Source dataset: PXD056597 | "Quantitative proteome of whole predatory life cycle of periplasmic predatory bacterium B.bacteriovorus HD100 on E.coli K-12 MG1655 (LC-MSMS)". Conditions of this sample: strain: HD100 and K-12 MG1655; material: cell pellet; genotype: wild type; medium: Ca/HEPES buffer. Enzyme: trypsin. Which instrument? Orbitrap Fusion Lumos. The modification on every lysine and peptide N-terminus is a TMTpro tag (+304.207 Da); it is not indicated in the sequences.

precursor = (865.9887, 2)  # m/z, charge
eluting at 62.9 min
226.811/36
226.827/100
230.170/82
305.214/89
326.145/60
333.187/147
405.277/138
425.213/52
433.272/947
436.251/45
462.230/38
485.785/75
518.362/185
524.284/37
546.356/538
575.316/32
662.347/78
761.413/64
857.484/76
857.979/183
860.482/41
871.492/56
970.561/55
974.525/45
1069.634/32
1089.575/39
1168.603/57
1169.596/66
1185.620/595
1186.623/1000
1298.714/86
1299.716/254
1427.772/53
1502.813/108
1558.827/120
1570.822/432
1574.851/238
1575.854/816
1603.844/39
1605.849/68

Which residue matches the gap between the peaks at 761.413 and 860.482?
They sit 99.069 apart, and that matches valine (V) (residue mass 99.068).

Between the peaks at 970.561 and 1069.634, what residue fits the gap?
The residue matching the gap of 99.073 is valine (V), residue mass 99.068.

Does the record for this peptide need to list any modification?
No, none to report.

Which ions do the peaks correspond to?
mz,ion
333.187,y3
462.230,y4
575.316,y5
662.347,y6
761.413,y7
860.482,y8
974.525,y9
1185.620,y11
1298.714,y12
433.272,b1
546.356,b2
871.492,b5
970.561,b6
1069.634,b7
1168.603,y11-NH3
405.277,a1
518.362,a2
326.145,int(PNN)
425.213,int(PNNV)
524.284,int(PNNVV)
305.214,whole tag

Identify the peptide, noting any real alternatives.
QIPNNVVSLESAR, probability 0.99

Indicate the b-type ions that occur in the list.
b1, b2, b5, b6 and b7.